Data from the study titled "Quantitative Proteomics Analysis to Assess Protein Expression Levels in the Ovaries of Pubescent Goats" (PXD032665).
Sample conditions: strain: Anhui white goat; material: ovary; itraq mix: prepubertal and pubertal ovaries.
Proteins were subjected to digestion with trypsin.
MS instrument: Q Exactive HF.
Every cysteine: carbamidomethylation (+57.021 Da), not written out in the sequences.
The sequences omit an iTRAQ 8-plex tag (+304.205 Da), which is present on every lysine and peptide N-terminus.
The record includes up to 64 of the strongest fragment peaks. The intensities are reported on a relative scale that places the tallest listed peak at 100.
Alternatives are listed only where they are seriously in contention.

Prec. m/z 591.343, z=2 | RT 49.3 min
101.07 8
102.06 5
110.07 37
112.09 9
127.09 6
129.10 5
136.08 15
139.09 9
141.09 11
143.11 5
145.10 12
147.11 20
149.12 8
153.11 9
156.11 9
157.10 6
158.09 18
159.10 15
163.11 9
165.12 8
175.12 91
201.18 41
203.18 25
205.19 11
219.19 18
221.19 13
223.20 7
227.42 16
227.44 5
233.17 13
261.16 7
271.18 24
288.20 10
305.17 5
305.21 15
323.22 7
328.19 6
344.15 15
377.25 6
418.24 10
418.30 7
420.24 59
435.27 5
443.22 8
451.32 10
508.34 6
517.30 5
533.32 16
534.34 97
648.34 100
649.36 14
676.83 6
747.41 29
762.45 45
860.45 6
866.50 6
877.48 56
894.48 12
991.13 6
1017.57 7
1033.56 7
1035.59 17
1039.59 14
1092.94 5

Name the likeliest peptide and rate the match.
DLDVFLR, probability 99%

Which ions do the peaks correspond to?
[(112.09, "Imm-R-NH3"), (158.09, "y1-NH3"), (175.12, "y1"), (233.17, "int FL-CO"), (261.16, "int FL"), (271.18, "y2-NH3"), (288.20, "y2"), (305.21, "cleaved tag"), (418.24, "y3-NH3"), (420.24, "b1"), (435.27, "y3"), (517.30, "y4-NH3"), (533.32, "b2"), (534.34, "y4"), (648.34, "b3"), (649.36, "y5"), (747.41, "b4"), (762.45, "y6"), (894.48, "b5")]

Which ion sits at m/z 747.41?
Identity of m/z 747.41: b4 - the first 4 residues (DLDV), charge 1+.

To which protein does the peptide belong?
Membrane-associated guanylate kinase, WW and PDZ domain-containing protein 3 (MAGI3, A0A452EHE7), residues 725 to 731.

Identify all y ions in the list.
y1, y2, y3, y4, y5 and y6.

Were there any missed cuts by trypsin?
Zero missed sites.